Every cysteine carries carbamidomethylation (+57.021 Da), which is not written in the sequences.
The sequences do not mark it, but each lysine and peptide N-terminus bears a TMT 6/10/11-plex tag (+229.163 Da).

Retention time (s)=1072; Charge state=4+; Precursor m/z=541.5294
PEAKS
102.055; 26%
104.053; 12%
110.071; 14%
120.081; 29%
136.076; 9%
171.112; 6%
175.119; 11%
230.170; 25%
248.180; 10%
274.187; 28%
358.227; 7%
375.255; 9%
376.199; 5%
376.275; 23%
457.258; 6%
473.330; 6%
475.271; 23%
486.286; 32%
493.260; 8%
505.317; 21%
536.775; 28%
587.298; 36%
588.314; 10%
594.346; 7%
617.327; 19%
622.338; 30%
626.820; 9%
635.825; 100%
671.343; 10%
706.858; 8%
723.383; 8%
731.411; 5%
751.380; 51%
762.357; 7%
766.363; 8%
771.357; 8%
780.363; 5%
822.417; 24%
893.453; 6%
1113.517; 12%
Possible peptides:
  GTSFEAAPTSGGSASVEK, carrying a sodium ion in place of a proton (+21.982 Da) at an undetermined site, probability 0.90
Identified fragments: 102.055 imm(E), 120.081 imm(F), 230.170 cleaved tag, 376.275 y1, 457.258 b3-H2O, 475.271 b3, 493.260 y8 2+, 536.775 y9 2+, 587.298 y10 2+, 594.346 a4, 622.338 b4, 626.820 y11-H2O 2+, 635.825 y11 2+, 671.343 y12 2+, 706.858 y13 2+, 723.383 a5, 751.380 b5, 822.417 b6, 893.453 b7

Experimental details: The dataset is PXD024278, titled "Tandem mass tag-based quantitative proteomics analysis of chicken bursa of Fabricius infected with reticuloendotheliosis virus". Organism(s): Gallus gallus. Sample details: strain: specific-pathogen-free chicken; material: bursa of Fabricius; fraction: 8. Digestion: trypsin. MS instrument: Q Exactive Plus | fragmentation: HCD.